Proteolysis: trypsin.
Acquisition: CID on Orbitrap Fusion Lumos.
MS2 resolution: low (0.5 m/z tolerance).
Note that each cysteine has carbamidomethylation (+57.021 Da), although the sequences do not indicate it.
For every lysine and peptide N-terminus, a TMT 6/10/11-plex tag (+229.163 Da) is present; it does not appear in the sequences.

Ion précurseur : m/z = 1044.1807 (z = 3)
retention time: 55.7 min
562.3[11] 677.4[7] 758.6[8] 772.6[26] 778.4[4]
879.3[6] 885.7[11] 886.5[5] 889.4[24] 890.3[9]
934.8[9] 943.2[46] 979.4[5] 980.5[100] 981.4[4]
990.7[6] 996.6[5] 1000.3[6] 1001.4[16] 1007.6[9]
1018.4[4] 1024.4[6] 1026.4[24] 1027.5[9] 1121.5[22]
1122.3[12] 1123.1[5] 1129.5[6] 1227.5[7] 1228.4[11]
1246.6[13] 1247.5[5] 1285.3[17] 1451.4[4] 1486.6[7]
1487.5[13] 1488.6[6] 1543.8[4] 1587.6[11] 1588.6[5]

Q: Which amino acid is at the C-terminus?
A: K, that is, lysine.

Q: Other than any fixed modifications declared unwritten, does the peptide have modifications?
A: No.

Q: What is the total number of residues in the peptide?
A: Residues: 22.

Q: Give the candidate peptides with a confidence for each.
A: NEGNLENEGKPEDEVEPDDEGK, near certain, 99%

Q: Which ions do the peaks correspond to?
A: 943.2 b13^2+ | 772.6 b10^2+ | 889.4 y6 | 1121.5 b16^2+ | 1285.3 b19^2+ | 1001.4 y14^2+ or y7-NH3 | 1246.6 y9 | 885.7 b12^2+ | 1587.6 y12 | 562.3 y3 | 1007.6 b14^2+ | 890.3 y6 iso1 | 677.4 y4 | 1227.5 b18^2+ | 1129.5 b8 | 1588.6 y12 iso1 | 1247.5 y9 iso1 | 1543.8 b10 | 1018.4 y7

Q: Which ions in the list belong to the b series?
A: b8, b10, b12, b13, b14, b16, b18 and b19.

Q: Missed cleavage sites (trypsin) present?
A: Zero missed sites.

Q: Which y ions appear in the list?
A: y3, y4, y6, y7, y9 and y12.

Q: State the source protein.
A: Transcription elongation factor A protein-like 3 (TCEAL3, Q969E4), residues 8 to 29 (other genes whose proteins hold it: 1).